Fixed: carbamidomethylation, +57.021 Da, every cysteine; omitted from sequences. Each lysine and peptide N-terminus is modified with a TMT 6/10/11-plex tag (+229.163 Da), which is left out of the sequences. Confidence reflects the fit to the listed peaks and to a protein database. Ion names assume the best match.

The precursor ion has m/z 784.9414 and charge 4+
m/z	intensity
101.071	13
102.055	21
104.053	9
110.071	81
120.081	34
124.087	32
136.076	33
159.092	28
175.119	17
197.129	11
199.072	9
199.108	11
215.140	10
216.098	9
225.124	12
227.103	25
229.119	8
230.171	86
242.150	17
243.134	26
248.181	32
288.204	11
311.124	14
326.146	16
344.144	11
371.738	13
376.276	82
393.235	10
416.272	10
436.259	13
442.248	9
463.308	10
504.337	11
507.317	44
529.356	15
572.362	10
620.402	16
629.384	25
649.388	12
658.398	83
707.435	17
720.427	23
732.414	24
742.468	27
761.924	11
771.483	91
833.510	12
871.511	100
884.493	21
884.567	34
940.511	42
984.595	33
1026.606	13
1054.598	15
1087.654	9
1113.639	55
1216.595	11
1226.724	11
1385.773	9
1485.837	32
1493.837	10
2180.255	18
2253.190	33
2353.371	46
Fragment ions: 771.483 b5; 230.171 cleaved tag; 658.398 b4; 376.276 y1; 507.317 y2; 884.567 b6; 136.076 immonium Y; 2253.190 y15; 102.055 immonium E; 707.435 y4; 620.402 y3; 529.356 b3; 416.272 b2; 104.053 immonium M
Assignment: SVLELIPELNEKEEAYNSLMK 90%
Modifications: only the fixed ones
Chemical formula: C132[13C]12H237N28[15N]3O43S
Precursor mass error: +0.6 ppm
Explained intensity: 35%
Backbone bonds with an ion: 9 of 20
Protein match: Leucine-rich PPR motif-containing protein, mitochondrial (LRPPRC, P42704)
Protein positions: 1306-1326
Protein's organism: Homo sapiens

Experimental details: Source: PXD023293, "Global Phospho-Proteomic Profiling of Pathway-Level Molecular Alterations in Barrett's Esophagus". This sample is of Homo sapiens origin. The sample: material: esophageal biopsy; multiplexed: Barrett's esophagus, paired adjacent normal and non-Barrett's control biopsies. Cleaved with trypsin. MS used: Q Exactive HF-X. The peak lists were processed by MaxQuant, which moves fragments of known charge to their 1+ m/z.